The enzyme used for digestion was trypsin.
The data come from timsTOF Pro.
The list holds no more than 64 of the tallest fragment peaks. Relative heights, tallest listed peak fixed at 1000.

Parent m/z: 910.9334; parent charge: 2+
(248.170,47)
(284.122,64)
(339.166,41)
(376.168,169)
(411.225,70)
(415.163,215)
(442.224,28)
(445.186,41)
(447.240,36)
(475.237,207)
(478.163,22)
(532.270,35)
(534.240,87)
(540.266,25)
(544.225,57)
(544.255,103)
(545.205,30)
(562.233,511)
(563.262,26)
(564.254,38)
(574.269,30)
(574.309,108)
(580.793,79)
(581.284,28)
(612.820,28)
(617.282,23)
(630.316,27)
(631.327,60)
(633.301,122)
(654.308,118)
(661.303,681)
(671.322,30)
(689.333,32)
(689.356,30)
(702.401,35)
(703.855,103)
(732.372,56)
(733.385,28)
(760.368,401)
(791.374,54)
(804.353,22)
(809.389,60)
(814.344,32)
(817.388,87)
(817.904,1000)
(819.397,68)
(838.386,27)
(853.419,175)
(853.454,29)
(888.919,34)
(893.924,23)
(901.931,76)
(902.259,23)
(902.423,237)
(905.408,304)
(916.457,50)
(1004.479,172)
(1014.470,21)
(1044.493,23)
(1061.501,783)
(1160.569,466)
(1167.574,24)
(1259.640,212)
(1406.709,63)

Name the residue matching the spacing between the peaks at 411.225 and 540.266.
Taking the difference yields 129.041, in agreement with glutamate (E), residue mass 129.043.

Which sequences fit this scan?
  DAPMFVVGVNHNEYTK - confident, 99%

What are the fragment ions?
b3+ 284.122
PMF internal 376.168
y3+ 411.225
b4+ 415.163
PMFV internal 475.237
a5+ 534.240
y4+ 540.266
b5-H2O+ 544.225
b5+ 562.233
PMFVV internal 574.309
y10++ 580.793
y11++ 630.316
PMFVVG internal 631.327
a6+ 633.301
y5+ 654.308
b6+ 661.303
y12++ 703.855
a7+ 732.372
b7+ 760.368
y6+ 791.374
y14-NH3++ 809.389
b8+ 817.388
y14++ 817.904
y15++ 853.419
precursor-H2O++ 901.931
precursor-NH3++ 902.423
y7+ 905.408
b9+ 916.457
y8+ 1004.479
y9+ 1061.501
y10+ 1160.569
b11+ 1167.574
y11+ 1259.640
y12+ 1406.709

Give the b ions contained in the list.
b3, b4, b5, b6, b7, b8, b9 and b11.

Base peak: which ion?
The peak at m/z 817.904 is the ion y14++, which here means the last 14 residues (PMFVVGVNHNEYTK), charge 2+.